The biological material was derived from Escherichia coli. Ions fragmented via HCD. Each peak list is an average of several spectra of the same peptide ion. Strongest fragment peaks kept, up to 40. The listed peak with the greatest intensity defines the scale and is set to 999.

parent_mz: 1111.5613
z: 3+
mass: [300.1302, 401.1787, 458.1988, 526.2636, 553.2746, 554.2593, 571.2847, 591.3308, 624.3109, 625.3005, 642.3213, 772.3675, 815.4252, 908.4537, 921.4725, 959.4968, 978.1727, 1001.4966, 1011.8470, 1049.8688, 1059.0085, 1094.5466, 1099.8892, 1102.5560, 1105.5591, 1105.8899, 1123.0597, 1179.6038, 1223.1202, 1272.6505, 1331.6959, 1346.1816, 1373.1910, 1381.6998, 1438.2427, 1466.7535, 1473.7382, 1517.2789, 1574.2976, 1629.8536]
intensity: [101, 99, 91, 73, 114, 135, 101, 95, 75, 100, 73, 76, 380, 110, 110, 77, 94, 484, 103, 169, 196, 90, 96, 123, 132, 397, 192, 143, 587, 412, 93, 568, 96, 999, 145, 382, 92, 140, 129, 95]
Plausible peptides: {"GQNTGIAFVSLKDWADRPGEENKVEAITMR": "99%"}
Modified residues: none; Molecular formula: C144H230N42O47S; Theoretical neutral mass: 3331.6619 Da; Organism: Escherichia coli; Residues the ladder does not order: G1-Q2, A15-D16, P18-E25, A26-R30
What each peak is: b3+ (300.1302) | b4+ (401.1787) | b5+ (458.1988) | b6-H2O+ (553.2746) | b6-NH3+ (554.2593) | b6+ (571.2847) | y5+ (591.3308) | b7-H2O+ (624.3109) | b7-NH3+ (625.3005) | b7+ (642.3213) | b8-NH3+ (772.3675) | y14++ (815.4252) | y16++ (908.4537) | b17-H2O++ (921.4725) | y17++ (1001.4966) | y27+++ (1011.8470) | y28+++ (1049.8688) | y18++ (1059.0085) | prec-H2O+++ (1105.5591) | prec-NH3+++ (1105.8899) | y19++ (1123.0597) | y20++ (1179.6038) | y21++ (1223.1202) | y22++ (1272.6505) | b13+ (1331.6959) | y23++ (1346.1816) | y24-NH3++ (1373.1910) | y24++ (1381.6998) | y25++ (1438.2427) | y26++ (1466.7535) | y13+ (1473.7382) | y27++ (1517.2789) | y28++ (1574.2976) | y14+ (1629.8536)